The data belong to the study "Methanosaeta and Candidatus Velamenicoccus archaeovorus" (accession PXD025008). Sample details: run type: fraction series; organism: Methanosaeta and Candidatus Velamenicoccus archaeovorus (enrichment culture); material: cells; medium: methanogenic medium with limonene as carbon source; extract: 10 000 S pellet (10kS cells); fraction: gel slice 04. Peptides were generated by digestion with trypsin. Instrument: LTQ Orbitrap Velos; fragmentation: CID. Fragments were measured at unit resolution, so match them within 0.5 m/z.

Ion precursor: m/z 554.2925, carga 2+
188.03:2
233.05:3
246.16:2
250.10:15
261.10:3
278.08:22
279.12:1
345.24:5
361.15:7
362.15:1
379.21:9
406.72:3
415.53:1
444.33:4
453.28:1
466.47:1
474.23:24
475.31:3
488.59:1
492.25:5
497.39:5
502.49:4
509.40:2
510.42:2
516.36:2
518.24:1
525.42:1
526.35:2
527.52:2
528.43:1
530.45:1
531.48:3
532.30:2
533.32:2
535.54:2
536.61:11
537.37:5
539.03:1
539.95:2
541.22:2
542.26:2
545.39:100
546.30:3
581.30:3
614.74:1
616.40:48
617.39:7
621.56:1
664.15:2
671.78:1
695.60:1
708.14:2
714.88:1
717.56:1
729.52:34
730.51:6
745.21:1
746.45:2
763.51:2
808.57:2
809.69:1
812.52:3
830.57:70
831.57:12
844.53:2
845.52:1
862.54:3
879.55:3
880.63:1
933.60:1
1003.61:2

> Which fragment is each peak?
246.16 y2, 250.10 a2, 261.10 b2-NH3, 278.08 b2, 345.24 y3, 361.15 b3-H2O, 379.21 b3, 444.33 y4, 474.23 b4-H2O, 492.25 b4, 497.39 y9++, 542.26 y5-NH3, 545.39 p-H2O++, 616.40 y6, 617.39 y6 13C, 729.52 y7, 730.51 y7 13C, 763.51 b7, 812.52 y8-H2O, 830.57 y8, 831.57 y8 13C, 862.54 b8

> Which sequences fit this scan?
* NYTIGDVVAR: near certain

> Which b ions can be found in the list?
b2, b3, b4, b7 and b8.

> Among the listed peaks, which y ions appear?
y2, y3, y4, y6, y7, y8 and y9.

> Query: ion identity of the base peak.
The m/z 545.39 peak is p-H2O++, meaning the whole peptide after loss of water.

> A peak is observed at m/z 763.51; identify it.
The ion b7 gives the peak at m/z 763.51; it corresponds to the first 7 residues (NYTIGDV), charge 1+.